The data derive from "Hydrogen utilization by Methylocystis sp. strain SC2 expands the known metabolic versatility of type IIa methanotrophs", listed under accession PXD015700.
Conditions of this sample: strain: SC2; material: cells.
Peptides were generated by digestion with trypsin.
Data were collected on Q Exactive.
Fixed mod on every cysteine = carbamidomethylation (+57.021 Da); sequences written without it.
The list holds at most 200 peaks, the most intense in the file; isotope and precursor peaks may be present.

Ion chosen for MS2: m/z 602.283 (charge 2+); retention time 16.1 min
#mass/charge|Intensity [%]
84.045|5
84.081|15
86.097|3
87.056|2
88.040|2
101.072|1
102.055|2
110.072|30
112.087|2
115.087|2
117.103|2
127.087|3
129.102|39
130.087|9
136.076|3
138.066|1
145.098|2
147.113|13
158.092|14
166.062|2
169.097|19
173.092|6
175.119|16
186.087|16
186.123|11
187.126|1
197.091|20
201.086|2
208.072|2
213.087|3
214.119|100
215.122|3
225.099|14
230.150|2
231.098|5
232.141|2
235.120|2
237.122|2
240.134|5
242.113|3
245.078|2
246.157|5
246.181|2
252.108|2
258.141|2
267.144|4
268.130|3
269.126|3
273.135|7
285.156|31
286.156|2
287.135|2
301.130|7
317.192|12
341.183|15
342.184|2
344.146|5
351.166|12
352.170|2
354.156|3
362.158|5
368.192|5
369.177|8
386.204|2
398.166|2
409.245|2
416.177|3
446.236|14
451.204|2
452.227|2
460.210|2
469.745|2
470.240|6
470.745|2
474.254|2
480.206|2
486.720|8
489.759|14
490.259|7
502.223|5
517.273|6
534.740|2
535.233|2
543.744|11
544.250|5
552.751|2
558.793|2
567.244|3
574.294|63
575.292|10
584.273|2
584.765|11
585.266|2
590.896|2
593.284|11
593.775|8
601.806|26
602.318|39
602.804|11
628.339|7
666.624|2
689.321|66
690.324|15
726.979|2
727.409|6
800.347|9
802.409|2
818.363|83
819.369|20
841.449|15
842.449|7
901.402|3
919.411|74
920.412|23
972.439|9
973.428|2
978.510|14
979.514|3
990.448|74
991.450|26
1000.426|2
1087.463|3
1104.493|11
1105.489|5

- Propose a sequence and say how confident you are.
  1. VNATEDGAEAAR [0.99]

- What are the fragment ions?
  175.119 (y1); 246.157 (y2); 317.192 (y3); 446.236 (y4); 517.273 (y5); 574.294 (y6); 689.321 (y7); 818.363 (y8); 919.411 (y9); 460.210 (y9++); 990.448 (y10); 1104.493 (y11); 552.751 (y11++); 214.119 (b2); 285.156 (b3); 386.204 (b4); 158.092 (y1-NH3); 800.347 (y8-H2O); 901.402 (y9-H2O); 451.204 (y9-H2O++); 972.439 (y10-H2O); 973.428 (y10-NH3); 486.720 (y10-H2O++); 1087.463 (y11-NH3); 543.744 (y11-H2O++); 197.091 (b2-NH3); 267.144 (b3-H2O); 268.130 (b3-NH3); 368.192 (b4-H2O); 369.177 (b4-NH3); 186.123 (a2); 593.284 (parent-H2O++); 593.775 (parent-NH3++); 145.098 (int(AT-CO)); 173.092 (int(AT)); 186.087 (int(NA)); 201.086 (int(AE)); 213.087 (int(TE-H2O)); 231.098 (int(TE)); 245.078 (int(ED)); 269.126 (int(NAT-H2O)); 287.135 (int(NAT)); 416.177 (int(NATE)); 84.045 (Imm-E-H2O); 87.056 (Imm-N); 88.040 (Imm-D); 102.055 (Imm-E); 112.087 (Imm-R-NH3); 187.126 (a2 M+1); 215.122 (b2 M+1); 286.156 (b3 M+1); 544.250 (y11-H2O++ M+1); 690.324 (y7 M+1); 819.369 (y8 M+1); 920.412 (y9 M+1); 991.450 (y10 M+1); 1105.489 (y11 M+1)

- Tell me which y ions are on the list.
  y1, y2, y3, y4, y5, y6, y7, y8, y9, y10 and y11.

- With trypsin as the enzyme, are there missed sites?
  No missed cleavages.

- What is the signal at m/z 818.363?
  Ion: y8. m/z: 818.363. Corresponds to the last 8 residues (EDGAEAAR), charge 1+.